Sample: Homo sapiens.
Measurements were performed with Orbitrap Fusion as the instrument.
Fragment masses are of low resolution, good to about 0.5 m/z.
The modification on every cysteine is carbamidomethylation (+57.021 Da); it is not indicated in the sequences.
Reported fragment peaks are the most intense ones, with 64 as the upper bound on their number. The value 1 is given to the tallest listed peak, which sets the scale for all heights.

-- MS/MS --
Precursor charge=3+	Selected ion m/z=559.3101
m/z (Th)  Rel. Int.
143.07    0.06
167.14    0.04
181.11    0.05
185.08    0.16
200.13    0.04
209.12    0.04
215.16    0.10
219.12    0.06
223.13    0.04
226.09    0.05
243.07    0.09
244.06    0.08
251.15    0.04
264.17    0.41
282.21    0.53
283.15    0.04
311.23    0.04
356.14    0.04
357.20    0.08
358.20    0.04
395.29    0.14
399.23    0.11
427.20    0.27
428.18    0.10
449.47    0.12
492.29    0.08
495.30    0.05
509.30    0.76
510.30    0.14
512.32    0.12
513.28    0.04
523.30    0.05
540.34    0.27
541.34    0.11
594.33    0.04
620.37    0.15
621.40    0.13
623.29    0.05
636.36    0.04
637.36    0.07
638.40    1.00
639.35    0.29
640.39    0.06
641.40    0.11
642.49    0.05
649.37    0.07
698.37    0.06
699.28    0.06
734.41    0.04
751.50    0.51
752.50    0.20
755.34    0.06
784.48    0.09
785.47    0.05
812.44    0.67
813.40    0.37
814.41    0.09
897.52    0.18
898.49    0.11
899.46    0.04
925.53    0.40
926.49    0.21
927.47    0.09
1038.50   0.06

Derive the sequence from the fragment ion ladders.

At charge 3+, a precursor m/z of 559.3101 gives a neutral mass of 1674.908 Da.

From the C-terminus, the y series, with water plus one proton (19.018) as its origin:
y? 185.08: +166.06 = a gap, not read here
y? 282.21: +97.13 = P
y? 395.29: +113.08 = L/I
y? 509.30: +114.01 = N
y? 638.40: +129.10 = E
y? 751.50: +113.10 = L/I
Mass difference, last y ion to MH+: 924.42 = a gap, not read here

b ions: N-terminus first, starting mass one proton (1.007):
b2 219.12: +218.11 = tentatively A + F, or A + M(+15.99), or M + S, order unknown
b4 427.20: +208.08 = tentatively A + H, order unknown
b5 540.34: +113.14 = L/I
b7 698.37: +158.03 = tentatively A + S, or G + T, order unknown
b8 755.34: +56.97 = G
b9 812.44: +57.10 = G
b10 925.53: +113.09 = L/I
b11 1038.50: +112.97 = L/I

The steps fix (218.11 Da)(208.08 Da)L(158.03 Da)GGLLENLP(166.06 Da), where a mass stands for residues that they leave open. Read L as L or I.

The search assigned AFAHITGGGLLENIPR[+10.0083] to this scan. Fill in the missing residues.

AF accounts for the 218.11 gap (calc. 218.106).
AH accounts for the 208.08 gap (calc. 208.096).
TG accounts for the 158.03 gap (calc. 158.069).
R[+10.0083] accounts for the 166.06 gap (calc. 166.109).
Calculated mass 1674.908 Da; observed 1674.908 Da.

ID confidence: 99%
Fragment matches: y5 = 638.40 | y4 = 509.30 | b9 = 812.44 | y2 = 282.21 | y6 = 751.50 | y2-H2O = 264.17 | b10 = 925.53 | b9 13C = 813.40 | y5 13C = 639.35 | b5 = 540.34 | b4 = 427.20 | b10 13C = 926.49 | y6 13C = 752.50 | y1 = 185.08 | y5-H2O = 620.37 | y3 = 395.29 | y4 13C = 510.30 | a5 = 512.32 | a4 = 399.23 | b6 or b13^2+ = 641.40 | b5 13C = 541.34 | b4 13C = 428.18 | y4-NH3 = 492.29 | b8 = 755.34 | b2 = 219.12 | b7 = 698.37 | b11 = 1038.50 | b6-H2O = 623.29 | y6-NH3 = 734.41 | y1-H2O = 167.14